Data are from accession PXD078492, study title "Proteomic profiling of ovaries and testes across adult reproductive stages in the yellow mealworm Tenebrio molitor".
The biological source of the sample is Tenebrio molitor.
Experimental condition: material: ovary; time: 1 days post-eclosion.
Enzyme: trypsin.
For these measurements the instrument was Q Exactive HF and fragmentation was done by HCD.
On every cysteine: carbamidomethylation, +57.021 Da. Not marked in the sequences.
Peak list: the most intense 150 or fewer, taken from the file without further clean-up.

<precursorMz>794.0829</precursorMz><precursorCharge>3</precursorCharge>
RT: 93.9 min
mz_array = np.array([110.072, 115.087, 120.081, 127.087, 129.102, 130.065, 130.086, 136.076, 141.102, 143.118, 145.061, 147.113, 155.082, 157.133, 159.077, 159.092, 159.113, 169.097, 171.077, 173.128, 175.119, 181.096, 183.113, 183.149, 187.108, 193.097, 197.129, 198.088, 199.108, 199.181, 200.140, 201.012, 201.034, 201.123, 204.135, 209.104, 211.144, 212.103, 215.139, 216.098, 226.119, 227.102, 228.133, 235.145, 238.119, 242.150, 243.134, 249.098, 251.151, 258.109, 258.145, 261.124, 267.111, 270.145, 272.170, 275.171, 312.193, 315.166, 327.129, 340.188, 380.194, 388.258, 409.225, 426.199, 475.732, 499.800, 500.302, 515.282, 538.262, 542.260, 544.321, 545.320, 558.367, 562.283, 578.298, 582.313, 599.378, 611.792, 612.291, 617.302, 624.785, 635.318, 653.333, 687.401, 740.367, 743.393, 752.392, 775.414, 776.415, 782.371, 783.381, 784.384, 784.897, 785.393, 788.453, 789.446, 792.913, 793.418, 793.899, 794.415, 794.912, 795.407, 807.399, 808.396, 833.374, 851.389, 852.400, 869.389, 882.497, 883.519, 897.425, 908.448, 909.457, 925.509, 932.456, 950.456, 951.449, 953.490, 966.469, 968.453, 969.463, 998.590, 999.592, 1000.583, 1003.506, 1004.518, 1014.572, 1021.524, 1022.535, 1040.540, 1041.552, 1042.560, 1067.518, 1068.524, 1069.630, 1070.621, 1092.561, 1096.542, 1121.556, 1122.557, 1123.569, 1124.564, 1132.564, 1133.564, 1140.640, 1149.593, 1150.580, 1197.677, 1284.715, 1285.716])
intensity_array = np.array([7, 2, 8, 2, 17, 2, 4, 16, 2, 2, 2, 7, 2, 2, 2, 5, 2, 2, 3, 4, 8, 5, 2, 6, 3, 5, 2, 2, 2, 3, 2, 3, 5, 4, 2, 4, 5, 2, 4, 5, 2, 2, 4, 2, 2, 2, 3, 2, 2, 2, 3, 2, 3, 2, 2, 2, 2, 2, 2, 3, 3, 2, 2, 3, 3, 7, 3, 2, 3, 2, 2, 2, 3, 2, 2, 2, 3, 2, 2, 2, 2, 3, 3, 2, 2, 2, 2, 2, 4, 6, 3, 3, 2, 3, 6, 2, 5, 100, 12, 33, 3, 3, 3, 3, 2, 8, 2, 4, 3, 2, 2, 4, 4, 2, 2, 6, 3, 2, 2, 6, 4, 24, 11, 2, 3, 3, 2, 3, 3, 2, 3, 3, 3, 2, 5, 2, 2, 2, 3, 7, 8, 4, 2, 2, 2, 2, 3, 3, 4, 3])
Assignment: EHLSSVESVQSGAAPLTEGLLQK
Match confidence: 0.99
Calculated mass: 2379.2282 Da
Mass error: -0.5 ppm
Source protein: AMP-dependent synthetase/ligase domain-containing protein (GEV33_008988, A0A8J6LB33)
Species: Tenebrio molitor
Observed mass: 2379.227 Da
Order not fixed by the main ion series: E1-H2, S4-V6, G19-L20
Ions assigned: 110.07 is imm(H) | 129.10 is y1-H2O | 130.09 is y1-NH3 | 147.11 is y1 | 198.09 is int. SGA-H2O | 216.10 is int. SGA | 249.10 is b2-H2O | 258.15 is y2-NH3 | 267.11 is b2 | 275.17 is y2 | 312.19 is int. PLT | 315.17 is int. SVQ | 380.19 is b3 | 388.26 is y3 | 426.20 is b8-H2O++ | 475.73 is b9-H2O++ | 499.80 is y9++ | 500.30 is y9++ 13C | 558.37 is y5 | 611.79 is b12-H2O++ | 612.29 is b12-NH3++ | 635.32 is b6-H2O | 653.33 is b6 | 687.40 is y6 | 740.37 is b15++ | 782.37 is b7 | 783.38 is b7 13C | 788.45 is y7 | 851.39 is b8-H2O | 852.40 is b8-H2O 13C | 869.39 is b8 | 883.52 is y8-H2O | 950.46 is b9-H2O | 968.45 is b9 | 969.46 is b9 13C | 998.59 is y9 | 999.59 is y9 13C | 1069.63 is y10 | 1096.54 is b10 | 1140.64 is y11 | 1197.68 is y12 | 1284.72 is y13 | 1285.72 is y13 13C